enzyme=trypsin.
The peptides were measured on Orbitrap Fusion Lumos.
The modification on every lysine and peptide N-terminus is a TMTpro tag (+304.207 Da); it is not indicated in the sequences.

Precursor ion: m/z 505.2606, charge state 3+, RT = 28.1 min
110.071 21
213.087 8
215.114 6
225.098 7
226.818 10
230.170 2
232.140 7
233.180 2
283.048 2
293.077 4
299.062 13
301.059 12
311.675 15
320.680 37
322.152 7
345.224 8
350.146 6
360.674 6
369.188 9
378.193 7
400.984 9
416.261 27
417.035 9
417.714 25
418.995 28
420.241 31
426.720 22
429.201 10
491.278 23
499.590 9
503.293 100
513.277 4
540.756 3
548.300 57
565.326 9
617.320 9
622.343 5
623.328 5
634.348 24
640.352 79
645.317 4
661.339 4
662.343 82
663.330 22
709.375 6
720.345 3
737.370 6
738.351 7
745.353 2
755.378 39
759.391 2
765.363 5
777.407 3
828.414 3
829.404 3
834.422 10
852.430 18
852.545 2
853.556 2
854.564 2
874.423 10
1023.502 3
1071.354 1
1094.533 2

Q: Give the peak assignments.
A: immonium H at 110.071, PN(deam) internal at 213.087, y2-NH3 at 215.114, HS internal at 225.098, y2 at 232.140, y6-H2O^2 at 311.675, y6^2 at 320.680, y3 at 345.224, PN(deam)H internal at 350.146, y7-H2O^2 at 369.188, y7^2 at 378.193, y4 at 416.261, y8-H2O^2 at 417.714, b1 at 420.241, y8^2 at 426.720, b2 at 491.278, prec-NH3^3 at 499.590, y5 at 503.293, b8-H2O^2 at 540.756, b3 at 548.300, y6-H2O at 622.343, y6-NH3 at 623.328, a4 at 634.348, y6 at 640.352, b4-NH3 at 645.317, b4 at 662.343, y7-H2O at 737.370, y7-NH3 at 738.351, y7 at 755.378, b5 at 759.391, y8-H2O at 834.422, y8 at 852.430, b6 at 874.423, y10 at 1023.502, y11 at 1094.533

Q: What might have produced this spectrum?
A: DAGNPN(deam)HSAIGR
Reliability: 99%
Also possible: none found

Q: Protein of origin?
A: PhoH-like ATPase (phoH, Q6MPT0), residues 205 to 216.

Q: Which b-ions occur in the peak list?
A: b1, b2, b3, b4, b5 and b6.

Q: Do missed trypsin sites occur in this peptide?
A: Count: 0.

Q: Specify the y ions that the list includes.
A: y2, y3, y4, y5, y6, y7, y8, y10 and y11.